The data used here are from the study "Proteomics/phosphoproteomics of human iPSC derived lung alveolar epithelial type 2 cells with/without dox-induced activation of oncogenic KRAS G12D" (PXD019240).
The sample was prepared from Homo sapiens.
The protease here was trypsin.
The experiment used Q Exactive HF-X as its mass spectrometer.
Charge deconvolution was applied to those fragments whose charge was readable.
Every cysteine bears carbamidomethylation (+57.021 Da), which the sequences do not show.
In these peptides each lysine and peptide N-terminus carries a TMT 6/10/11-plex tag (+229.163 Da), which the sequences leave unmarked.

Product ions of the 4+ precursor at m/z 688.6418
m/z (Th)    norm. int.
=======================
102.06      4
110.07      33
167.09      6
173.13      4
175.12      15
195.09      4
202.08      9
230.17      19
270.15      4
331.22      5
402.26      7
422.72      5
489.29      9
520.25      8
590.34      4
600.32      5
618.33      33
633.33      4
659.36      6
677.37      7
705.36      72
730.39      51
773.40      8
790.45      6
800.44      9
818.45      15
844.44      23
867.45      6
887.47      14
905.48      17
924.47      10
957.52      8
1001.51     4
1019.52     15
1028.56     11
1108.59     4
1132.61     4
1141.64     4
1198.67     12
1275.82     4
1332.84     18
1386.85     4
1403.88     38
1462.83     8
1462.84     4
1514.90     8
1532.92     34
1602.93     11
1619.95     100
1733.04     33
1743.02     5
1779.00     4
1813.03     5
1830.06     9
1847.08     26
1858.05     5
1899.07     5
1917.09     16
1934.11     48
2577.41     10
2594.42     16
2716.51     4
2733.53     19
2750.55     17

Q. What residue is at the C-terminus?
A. R, that is, arginine.

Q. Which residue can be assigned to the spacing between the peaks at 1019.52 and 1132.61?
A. Between the peaks lies a gap of 113.09, matching leucine or isoleucine (L/I), for which the residue mass is 113.08.

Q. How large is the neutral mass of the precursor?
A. The m/z less the proton mass (1.00728), all multiplied by 4, is 2750.538 Da.

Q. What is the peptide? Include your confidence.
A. TASESISNLSEAGSIKKGER, 99%

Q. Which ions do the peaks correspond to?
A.
175.12 y1
1275.82 y7
1332.84 y8
1403.88 y9
1532.92 y10
1619.95 y11
1733.04 y12
1847.08 y13
1934.11 y14
331.22 b1
402.26 b2
489.29 b3
618.33 b4
705.36 b5
818.45 b6
905.48 b7
1019.52 b8
1132.61 b9
1386.85 y9-NH3
1514.90 y10-H2O
1602.93 y11-NH3
1830.06 y13-NH3
1917.09 y14-NH3
600.32 b4-H2O
800.44 b6-H2O
887.47 b7-H2O
1001.51 b8-H2O
590.34 a4
677.37 a5
790.45 a6
202.08 int. SN
102.06 imm. E
230.17 intact tag

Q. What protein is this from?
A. CAP-Gly domain-containing linker protein 1 (CLIP1, P30622), residues 191 to 210.

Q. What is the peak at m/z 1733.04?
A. The signal at m/z 1733.04 is annotated y12: the last 12 residues (LSEAGSIKKGER), charge 1+.